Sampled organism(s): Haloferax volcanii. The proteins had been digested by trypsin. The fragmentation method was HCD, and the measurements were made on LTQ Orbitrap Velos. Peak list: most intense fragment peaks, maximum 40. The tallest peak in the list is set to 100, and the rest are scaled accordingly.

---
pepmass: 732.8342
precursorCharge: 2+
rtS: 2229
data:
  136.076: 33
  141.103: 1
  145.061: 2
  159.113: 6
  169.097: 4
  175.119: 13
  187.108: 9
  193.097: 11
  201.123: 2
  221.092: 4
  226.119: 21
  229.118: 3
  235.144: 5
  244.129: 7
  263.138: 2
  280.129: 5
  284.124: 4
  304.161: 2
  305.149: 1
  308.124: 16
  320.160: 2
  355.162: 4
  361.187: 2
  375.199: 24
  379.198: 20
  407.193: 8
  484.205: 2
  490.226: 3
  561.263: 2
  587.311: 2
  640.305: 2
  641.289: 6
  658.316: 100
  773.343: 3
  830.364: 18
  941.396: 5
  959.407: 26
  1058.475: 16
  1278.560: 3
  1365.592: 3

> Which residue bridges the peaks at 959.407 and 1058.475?
The distance between the peaks is 99.068, which fits the residue mass of valine (V), 99.068.

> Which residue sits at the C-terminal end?
Arginine, R.

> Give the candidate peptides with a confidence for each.
VSGYVEGDPADAER (firm)

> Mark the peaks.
{"136.076": "imm. Y", "145.061": "internal SG", "159.113": "a2", "169.097": "b2-H2O", "175.119": "y1", "187.108": "b2", "193.097": "internal GY-CO", "201.123": "internal VE-CO", "221.092": "internal GY", "226.119": "b3-H2O", "229.118": "internal VE", "235.144": "internal YV-CO", "244.129": "b3", "263.138": "internal YV", "284.124": "internal DPA", "304.161": "y2", "308.124": "internal SGY", "320.160": "internal GYV", "355.162": "internal PADA", "375.199": "y3", "379.198": "a4", "407.193": "b4", "484.205": "internal PADAE", "490.226": "y4", "561.263": "y5", "640.305": "y6-H2O", "641.289": "y6-NH3", "658.316": "y6", "773.343": "y7", "830.364": "y8", "941.396": "y9-H2O", "959.407": "y9", "1058.475": "y10", "1278.560": "y12", "1365.592": "y13"}

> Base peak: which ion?
Peak m/z 658.316 -> y6: the last 6 residues (PADAER), charge 1+.